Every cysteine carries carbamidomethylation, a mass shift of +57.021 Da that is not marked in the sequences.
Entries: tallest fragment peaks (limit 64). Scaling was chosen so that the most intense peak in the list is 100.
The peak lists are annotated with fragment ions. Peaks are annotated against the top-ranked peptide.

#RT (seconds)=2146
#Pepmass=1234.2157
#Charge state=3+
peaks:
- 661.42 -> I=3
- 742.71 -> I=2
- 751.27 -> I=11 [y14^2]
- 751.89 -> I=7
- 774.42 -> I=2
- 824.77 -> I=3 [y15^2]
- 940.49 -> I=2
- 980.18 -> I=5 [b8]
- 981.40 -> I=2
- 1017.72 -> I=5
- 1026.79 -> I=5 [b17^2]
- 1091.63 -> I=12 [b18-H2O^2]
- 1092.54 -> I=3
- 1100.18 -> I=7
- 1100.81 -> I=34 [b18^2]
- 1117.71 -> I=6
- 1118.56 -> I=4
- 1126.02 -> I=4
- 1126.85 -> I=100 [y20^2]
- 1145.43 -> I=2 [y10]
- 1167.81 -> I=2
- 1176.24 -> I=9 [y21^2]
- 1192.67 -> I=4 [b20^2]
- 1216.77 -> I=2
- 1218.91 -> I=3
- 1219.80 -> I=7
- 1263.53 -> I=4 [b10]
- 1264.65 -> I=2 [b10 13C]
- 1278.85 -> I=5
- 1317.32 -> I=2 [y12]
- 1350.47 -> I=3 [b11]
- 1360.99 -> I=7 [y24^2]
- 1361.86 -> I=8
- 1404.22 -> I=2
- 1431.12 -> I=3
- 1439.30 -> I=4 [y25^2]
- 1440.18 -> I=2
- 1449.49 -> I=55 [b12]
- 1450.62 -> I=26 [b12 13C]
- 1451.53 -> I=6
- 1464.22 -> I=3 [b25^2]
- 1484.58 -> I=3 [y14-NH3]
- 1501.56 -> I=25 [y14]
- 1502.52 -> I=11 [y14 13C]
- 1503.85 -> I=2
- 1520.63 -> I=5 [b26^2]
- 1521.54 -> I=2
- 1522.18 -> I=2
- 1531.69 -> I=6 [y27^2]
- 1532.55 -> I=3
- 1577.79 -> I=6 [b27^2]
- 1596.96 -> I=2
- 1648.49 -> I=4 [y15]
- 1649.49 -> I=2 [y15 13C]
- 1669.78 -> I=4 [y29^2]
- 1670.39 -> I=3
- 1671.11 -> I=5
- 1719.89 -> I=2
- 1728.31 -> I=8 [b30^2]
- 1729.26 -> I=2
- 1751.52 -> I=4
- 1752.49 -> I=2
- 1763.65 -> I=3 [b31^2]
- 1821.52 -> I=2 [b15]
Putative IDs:
- AQYFEGQRPWSVPCDCAFPSATQNEINGEDAR (very strong)
Mods: only the fixed ones
Monoisotopic mass: 3699.6107 Da
Precursor mass error: +3.9 ppm
Share of listed intensity explained: 76%
Cleavages seen: 17 of 31
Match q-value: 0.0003
Protein: Glutamate dehydrogenase (Amuc_2051, B2UP90)
Location: 302-333
Observed mass: 3699.625 Da
Order taken from the database: A1-Y3, F4-E5, G6-Q7, P9-W10, P13-D15, C16-A17, P19-S20, A21-T22, Q23-E25, G28-D30

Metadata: Sample source (organism): Akkermansia muciniphila ATCC BAA-835. Recorded for this sample: strain: Muc T (ATCC BAA-835); material: cells; genotype: wild type; medium: basal medium with 0.5% purified mucin; time: 15 h. For digestion, trypsin was used. Setup: LTQ Orbitrap, CID. Fragment masses are of low resolution, good to about 0.5 m/z.